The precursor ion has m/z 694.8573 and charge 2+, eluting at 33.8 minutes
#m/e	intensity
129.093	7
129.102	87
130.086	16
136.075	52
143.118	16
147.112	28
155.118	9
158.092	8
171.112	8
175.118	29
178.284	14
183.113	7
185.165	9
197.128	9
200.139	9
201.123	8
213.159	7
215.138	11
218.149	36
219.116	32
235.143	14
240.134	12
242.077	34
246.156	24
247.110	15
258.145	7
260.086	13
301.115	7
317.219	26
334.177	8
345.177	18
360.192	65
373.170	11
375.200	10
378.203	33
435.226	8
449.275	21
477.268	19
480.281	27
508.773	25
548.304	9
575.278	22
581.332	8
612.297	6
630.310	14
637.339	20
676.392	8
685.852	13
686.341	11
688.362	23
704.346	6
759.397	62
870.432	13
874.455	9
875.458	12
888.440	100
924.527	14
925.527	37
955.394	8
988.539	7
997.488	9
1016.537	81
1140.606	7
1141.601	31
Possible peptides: {"DSGIKEALAEEAR": "more likely than not", "DSGIKEAIAEEAR": "less likely"}
Observed mass: 1387.700 Da
Peak labels (best match):
- 175.118: y1
- 246.156: y2
- 375.200: y3
- 575.278: y5
- 688.362: y6
- 759.397: y7
- 888.440: y8
- 1016.537: y9
- 508.773: y9++
- 637.339: y12++
- 260.086: b3
- 373.170: b4
- 630.310: b6
- 158.092: y1-NH3
- 870.432: y8-H2O
- 242.077: b3-H2O
- 612.297: b6-H2O
- 997.488: b10-NH3
- 345.177: a4
- 685.852: prec-H2O++
- 686.341: prec-NH3++
- 240.134: internal-SGI-H2O
- 258.145: internal-SGI

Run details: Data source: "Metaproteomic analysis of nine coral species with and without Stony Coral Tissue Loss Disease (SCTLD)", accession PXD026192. Recorded for this sample: organism: Dichocoenia stokesii; material: coral nubbin (tissue with skeleton). Digest: trypsin. Acquired on Orbitrap Fusion Lumos.